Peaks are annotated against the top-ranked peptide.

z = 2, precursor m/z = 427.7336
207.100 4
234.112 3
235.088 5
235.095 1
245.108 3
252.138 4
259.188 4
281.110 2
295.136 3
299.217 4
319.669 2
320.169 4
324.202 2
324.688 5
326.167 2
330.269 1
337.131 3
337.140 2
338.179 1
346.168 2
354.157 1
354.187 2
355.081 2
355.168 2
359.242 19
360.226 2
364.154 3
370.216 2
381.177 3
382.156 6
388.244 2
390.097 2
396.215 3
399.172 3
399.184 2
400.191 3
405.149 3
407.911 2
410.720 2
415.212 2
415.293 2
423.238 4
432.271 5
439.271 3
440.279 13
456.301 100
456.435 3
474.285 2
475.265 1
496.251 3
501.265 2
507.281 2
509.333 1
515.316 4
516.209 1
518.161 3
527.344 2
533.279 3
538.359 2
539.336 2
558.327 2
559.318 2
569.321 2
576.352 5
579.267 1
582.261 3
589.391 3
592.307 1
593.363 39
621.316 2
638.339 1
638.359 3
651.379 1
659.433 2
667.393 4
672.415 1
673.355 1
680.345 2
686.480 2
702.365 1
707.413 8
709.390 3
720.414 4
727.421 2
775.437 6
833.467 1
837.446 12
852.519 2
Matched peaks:
359.242  y3
456.301  y4
593.363  y5
399.172  b3
680.345  b6
439.271  y4-NH3
382.156  b3-NH3
Proposed sequence: FNHPLAR
Confidence in the match: 75%
Other candidates: none of these (25%)
Precursor neutral mass: 853.453 Da

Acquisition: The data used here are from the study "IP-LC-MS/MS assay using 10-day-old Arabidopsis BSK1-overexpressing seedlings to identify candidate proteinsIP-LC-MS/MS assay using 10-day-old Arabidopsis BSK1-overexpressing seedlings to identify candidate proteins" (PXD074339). Sample species: Arabidopsis thaliana. Sample details: material: seedlings; time: 10 days; extract: anti-GFP immunoprecipitation. Cleavage enzyme: trypsin. Instrument = timsTOF Pro; fragmentation = CID.